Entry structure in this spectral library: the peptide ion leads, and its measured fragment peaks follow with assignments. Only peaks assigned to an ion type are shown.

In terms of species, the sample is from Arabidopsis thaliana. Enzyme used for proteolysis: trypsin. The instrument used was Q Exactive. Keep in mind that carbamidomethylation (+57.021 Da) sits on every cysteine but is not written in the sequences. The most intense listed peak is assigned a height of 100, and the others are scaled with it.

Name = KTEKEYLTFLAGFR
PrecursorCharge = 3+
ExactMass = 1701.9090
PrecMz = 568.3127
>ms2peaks
[563.326] 100 "y5+"
[811.455] 98 "y7+"
[450.245] 98 "y4+"
[710.402] 94 "y6+"
[379.210] 36 "y3+"
[779.390] 23 "b6+"
[993.520] 20 "b8+"
[1087.596] 18 "y9+"
[924.535] 17 "y8+"
[892.483] 14 "b7+"
[497.268] 10 "b8++"
[570.802] 9 "b9++"
[616.333] 8 "b5+"
[598.316] 7 "b5-H2O+"
$$$$
Match confidence: 0.99

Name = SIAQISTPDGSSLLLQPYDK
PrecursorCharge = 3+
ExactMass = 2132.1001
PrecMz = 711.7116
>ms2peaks
[522.261] 100 "y4+"
[763.404] 54 "y6+"
[876.488] 52 "y7+"
[633.295] 35 "y5-NH3+"
[650.309] 23 "y5+"
[1126.539] 18 "b12-H2O+"
[400.224] 17 "b4+"
[513.308] 14 "b5+"
[1432.741] 14 "y13+"
[716.867] 11 "y13++"
[425.195] 10 "y3+"
[1076.600] 10 "y9+"
[683.376] 8 "b7-H2O+"
[989.562] 7 "y8+"
[557.261] 6 "internal-PDGSSL"
[701.389] 6 "b7+"
[504.253] 6 "y4-H2O+"
$$$$
Match confidence: 0.99